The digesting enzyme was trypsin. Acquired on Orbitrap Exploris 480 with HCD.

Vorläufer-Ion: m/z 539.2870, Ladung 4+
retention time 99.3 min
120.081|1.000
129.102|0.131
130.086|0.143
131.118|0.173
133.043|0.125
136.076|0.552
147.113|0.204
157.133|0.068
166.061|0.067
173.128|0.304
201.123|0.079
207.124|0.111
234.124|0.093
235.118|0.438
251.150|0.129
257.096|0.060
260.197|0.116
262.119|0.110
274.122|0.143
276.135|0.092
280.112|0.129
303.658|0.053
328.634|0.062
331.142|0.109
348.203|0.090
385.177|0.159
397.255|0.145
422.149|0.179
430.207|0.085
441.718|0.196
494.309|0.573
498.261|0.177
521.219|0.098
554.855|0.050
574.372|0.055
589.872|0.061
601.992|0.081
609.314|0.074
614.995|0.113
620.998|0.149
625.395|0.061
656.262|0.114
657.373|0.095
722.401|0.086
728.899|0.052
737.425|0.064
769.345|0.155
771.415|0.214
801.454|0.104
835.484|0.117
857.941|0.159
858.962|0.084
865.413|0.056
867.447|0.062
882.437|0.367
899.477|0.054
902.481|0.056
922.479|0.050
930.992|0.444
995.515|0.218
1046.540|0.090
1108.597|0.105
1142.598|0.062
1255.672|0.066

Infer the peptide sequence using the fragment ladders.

Precursor: m/z 539.2870; charge: 4+; neutral mass: 2153.119 Da.

From the C-terminus, the y series, with water plus one proton (19.018) as its origin:
y1 147.113: +128.095 = K
y2 260.197: +113.084 = L/I
y3 397.255: +137.058 = H
y4 494.309: +97.054 = P
y5 657.373: +163.064 = Y
y6 771.415: +114.042 = N
y7 899.477: +128.062 = Q
y8 1046.540: +147.063 = F
Interval from the last y ion to the full peptide (MH+): 1107.59 = an unassigned stretch

Series: b; read from: N-terminus; start: a proton (1.007):
b2 274.122: +273.115 = a mass that would fit C(+57.02) + L/I, or S + W
b(n) 769.345: +495.223 = an unassigned stretch
b(n) 882.437: +113.092 = L/I
b(n) 995.515: +113.078 = L/I
b(n) 1108.597: +113.082 = L/I
b(n) 1255.672: +147.075 = F

Result: {273.115}{495.223}LLLFQNYPHLK, incomplete where a mass is shown. L stands for leucine or isoleucine, which have the same mass.

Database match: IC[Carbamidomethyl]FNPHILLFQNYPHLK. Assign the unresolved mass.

IC[Carbamidomethyl] accounts for the 273.115 gap (calc. 273.115).
FNPH accounts for the 495.223 gap (calc. 495.223).
Its calculated mass is 2153.124 Da, and the precursor gives 2153.119.

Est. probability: 99%
Fragment matches: 147.11 [y1], 260.20 [y2], 397.26 [y3], 494.31 [y4], 657.37 [y5], 771.42 [y6], 899.48 [y7], 1046.54 [y8], 274.12 [b2], 769.35 [b6], 385.18 [b6++], 882.44 [b7], 441.72 [b7++], 995.52 [b8], 498.26 [b8++], 1108.60 [b9], 1255.67 [b10], 129.10 [y1-H2O], 130.09 [y1-NH3], 1142.60 [y9-NH3], 858.96 [y14-NH3++], 207.12 [internal-PH-CO], 234.12 [internal-FN-CO], 235.12 [internal-PH], 251.15 [internal-HI], 262.12 [internal-FN], 276.14 [internal-FQ], 348.20 [internal-PHI], 422.15 [internal-C[Carbamidomethyl]FN], 574.37 [internal-PHILL], 120.08 [imm F], 133.04 [imm C(cam)], 136.08 [imm Y]